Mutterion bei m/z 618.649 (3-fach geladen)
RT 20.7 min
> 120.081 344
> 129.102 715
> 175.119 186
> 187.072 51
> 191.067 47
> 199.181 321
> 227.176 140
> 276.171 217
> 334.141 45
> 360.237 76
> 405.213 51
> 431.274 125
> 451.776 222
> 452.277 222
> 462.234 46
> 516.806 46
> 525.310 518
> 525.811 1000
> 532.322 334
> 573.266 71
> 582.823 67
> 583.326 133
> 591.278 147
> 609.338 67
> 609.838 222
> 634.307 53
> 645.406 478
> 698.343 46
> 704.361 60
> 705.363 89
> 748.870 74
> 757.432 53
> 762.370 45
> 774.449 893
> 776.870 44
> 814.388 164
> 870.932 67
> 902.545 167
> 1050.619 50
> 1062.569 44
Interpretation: ILMTYNKEVQKDSIDG, probability 90%
Mods: none
Chemical formula: C80H132N20O28S
Share of listed intensity explained: 12%
Backbone bonds with an ion: 7 of 15
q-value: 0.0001
Source protein: Chorismate mutase (aroQ, Q6LZP6)
Residues: 81-96
Neutral mass: 1852.925 Da
Stretches of unproven order: Y5-V9, K11-I14, D15-G16
Peak identities: 191.067 [y2]; 199.181 [a2]; 227.176 [b2]; 634.307 [y6]; 698.343 [y12 2+]; 748.870 [y13 2+]; 762.370 [y7]; 814.388 [y14 2+]; 870.932 [y15 2+]

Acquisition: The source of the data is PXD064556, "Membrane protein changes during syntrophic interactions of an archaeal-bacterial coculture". The study covers Nitratidesulfovibrio vulgaris str. Hildenborough and Methanococcus maripaludis S2. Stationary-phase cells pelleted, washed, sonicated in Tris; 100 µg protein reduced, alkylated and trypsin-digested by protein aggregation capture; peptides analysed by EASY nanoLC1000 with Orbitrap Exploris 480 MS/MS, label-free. Proteins were cut into peptides with trypsin. Instrument: Orbitrap Exploris 480 (fragmentation by HCD).